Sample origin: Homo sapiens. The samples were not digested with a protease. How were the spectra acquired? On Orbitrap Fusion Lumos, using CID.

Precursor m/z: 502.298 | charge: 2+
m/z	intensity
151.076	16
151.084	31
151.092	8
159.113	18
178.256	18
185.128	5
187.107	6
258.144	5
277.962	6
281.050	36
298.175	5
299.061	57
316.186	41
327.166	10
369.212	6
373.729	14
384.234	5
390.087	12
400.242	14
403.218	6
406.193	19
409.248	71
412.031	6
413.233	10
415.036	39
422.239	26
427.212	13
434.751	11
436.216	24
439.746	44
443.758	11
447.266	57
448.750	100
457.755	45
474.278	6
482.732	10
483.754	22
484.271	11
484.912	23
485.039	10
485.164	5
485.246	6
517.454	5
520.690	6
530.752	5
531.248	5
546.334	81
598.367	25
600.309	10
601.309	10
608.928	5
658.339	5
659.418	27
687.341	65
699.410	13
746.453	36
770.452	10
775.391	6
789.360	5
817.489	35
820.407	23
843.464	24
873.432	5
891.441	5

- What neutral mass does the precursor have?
  M = (m/z − 1.00728) × 2 = 1002.581 Da.

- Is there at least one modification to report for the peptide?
  No.

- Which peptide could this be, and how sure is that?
  SVASLVGRSK
Conf.: confident, 99%

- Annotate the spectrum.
  447.266 [y4+], 546.334 [y5+ +V], 659.418 [y6+ +L], 746.453 [y7+ +S], 373.729 [y7++], 817.489 [y8+ +A], 409.248 [y8++], 187.107 [b2+ +SV], 258.144 [b3+ +A], 770.452 [b8+], 400.242 [y8-H2O++], 327.166 [b4-H2O+], 159.113 [a2+]

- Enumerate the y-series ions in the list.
  y4, y5, y6, y7 and y8.